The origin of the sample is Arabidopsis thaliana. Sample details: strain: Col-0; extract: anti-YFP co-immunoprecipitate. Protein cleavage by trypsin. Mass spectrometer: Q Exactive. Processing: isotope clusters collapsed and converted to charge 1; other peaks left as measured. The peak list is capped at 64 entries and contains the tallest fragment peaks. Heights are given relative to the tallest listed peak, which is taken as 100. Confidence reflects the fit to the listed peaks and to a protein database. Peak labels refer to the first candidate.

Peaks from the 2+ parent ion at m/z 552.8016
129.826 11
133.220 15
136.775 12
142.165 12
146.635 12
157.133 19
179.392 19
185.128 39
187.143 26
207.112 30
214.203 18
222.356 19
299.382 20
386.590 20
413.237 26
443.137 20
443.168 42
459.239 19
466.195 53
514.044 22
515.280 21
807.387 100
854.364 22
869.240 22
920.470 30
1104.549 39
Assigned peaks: 157.133 [a2] | 185.128 [b2] | 413.237 [b4] | 466.195 [y4] | 515.280 [y5-64] | 807.387 [y7] | 920.470 [y8]
Best hit: AIIDILGM[+15.9949]DK, 90%
Chemical formula: C48H85N11O16S; Calculated monoisotopic mass: 1103.5896 Da; Precursor mass error: -0.9 ppm; Matched intensity: 42%; Precursor neutral mass: 1103.589 Da; Order not fixed by the main ion series: A1-I2, G7-K10